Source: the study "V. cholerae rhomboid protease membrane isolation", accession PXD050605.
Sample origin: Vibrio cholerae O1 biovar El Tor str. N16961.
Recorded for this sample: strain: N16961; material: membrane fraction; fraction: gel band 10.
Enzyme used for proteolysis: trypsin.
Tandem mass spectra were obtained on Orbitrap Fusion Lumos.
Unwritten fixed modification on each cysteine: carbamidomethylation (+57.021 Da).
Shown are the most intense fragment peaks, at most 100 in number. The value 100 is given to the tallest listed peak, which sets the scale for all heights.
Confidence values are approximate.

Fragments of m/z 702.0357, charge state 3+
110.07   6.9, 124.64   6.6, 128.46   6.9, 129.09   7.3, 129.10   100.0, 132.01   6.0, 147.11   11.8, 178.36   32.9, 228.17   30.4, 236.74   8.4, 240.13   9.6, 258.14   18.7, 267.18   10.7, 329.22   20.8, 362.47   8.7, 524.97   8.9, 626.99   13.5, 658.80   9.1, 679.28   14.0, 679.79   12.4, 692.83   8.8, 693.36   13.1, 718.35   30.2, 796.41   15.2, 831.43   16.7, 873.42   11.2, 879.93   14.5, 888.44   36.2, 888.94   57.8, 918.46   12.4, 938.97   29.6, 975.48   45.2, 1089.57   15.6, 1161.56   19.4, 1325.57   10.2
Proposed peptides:
* VKTPSHQTHIGSLSGGNQQK	highly likely
PTMs: none
Theoretical neutral mass: 2103.0821 Da
Error: +1.5 ppm
Matched intensity: 66%
Bond coverage: 8 of 19
Protein match: Galactose/methyl galactoside import ATP-binding protein MglA (mglA, Q9KSD1)
Measured neutral mass: 2103.085 Da
Order taken from the database: V1-K2, P4-S5, H6-I10, S14-Q19
Explained peaks: 129.10 -> y1-H2O; 888.94 -> y17²⁺ iso1; 975.48 -> y10; 888.44 -> y17²⁺; 228.17 -> b2; 718.35 -> y7; 938.97 -> y18²⁺; 329.22 -> b3; 258.14 -> y2-NH3; 831.43 -> y8; 796.41 -> y15²⁺; 879.93 -> y17-NH3²⁺; 918.46 -> y9; 147.11 -> y1; 110.07 -> imm(H)